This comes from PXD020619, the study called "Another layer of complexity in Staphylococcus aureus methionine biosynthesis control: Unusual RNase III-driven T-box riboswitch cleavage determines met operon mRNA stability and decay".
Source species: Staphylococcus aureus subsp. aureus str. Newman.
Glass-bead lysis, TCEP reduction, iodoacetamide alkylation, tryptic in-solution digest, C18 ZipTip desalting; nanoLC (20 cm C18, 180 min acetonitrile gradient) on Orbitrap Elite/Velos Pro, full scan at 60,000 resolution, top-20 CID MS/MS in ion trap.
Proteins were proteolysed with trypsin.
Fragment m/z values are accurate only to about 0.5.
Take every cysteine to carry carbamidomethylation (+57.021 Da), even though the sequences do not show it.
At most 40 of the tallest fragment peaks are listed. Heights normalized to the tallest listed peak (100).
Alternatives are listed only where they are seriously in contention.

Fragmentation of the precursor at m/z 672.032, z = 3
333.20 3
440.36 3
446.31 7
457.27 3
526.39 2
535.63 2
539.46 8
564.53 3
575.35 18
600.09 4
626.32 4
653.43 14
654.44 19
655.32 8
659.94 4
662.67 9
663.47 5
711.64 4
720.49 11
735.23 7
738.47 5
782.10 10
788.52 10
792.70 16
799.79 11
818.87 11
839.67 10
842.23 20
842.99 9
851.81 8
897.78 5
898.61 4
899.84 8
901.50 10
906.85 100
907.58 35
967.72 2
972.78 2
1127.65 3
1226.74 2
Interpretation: KVLVVTENEDVNVELSAR (very likely, 90%)
Chemical formula: C86H148N24O31; Monoisotopic mass: 2013.0742 Da; Intensity explained: 18%; Bond coverage: 7 of 17; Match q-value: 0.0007; Protein: Large ribosomal subunit protein uL4 (rplD, A6QJ91); Organism: Staphylococcus aureus; Stretches of unproven order: K1-V4, T6-D10, N12-V13, S16-R18
Peak annotations:
| m/z | ion |
|---|---|
| 333.20 | y_3 |
| 440.36 | b_4 |
| 446.31 | y_4 |
| 539.46 | b_5 |
| 564.53 | b_10²⁺ |
| 575.35 | y_5 |
| 711.64 | b_13-H2O²⁺ |
| 720.49 | b_13²⁺ |
| 738.47 | y_13²⁺ |
| 788.52 | y_7 |
| 1127.65 | b_10 |
| 1226.74 | b_11 |